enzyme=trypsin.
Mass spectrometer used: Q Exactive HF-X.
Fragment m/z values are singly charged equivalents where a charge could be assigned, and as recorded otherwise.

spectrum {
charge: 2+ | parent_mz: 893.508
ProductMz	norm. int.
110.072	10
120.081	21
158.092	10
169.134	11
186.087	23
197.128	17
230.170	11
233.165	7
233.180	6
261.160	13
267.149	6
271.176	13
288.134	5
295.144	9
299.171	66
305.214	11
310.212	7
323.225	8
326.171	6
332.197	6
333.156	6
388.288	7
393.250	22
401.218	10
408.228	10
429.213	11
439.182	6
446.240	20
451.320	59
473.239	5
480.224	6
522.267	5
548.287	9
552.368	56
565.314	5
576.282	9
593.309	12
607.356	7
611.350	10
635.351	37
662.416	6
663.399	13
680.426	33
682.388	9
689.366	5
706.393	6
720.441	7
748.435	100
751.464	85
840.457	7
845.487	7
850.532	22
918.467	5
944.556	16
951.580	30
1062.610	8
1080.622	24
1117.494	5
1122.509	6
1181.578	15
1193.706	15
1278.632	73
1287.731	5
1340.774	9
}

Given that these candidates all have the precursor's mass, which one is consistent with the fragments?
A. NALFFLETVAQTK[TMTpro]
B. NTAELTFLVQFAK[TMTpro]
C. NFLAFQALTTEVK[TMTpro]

The answer is NALFFLETVAQTK[TMTpro], option A. For the b and y ions, the match counts are 14 for A, 1 for B and 5 for C.

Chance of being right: 99%
Assignments:
451.320  y1
552.368  y2
680.426  y3
751.464  y4
850.532  y5
951.580  y6
1080.622  y7
1193.706  y8
1340.774  y9
186.087  b2
299.171  b3
446.240  b4
593.309  b5
706.393  b6
662.416  y3-H2O
663.399  y3-NH3
1062.610  y7-H2O
429.213  b4-NH3
576.282  b5-NH3
689.366  b6-NH3
918.467  b8-H2O
158.092  a2
271.176  a3
565.314  a5
233.165  int LF-CO
261.160  int LF
267.149  int FF-CO
295.144  int FF
332.197  int ALF
408.228  int LFF
120.081  imm. F
305.214  whole tag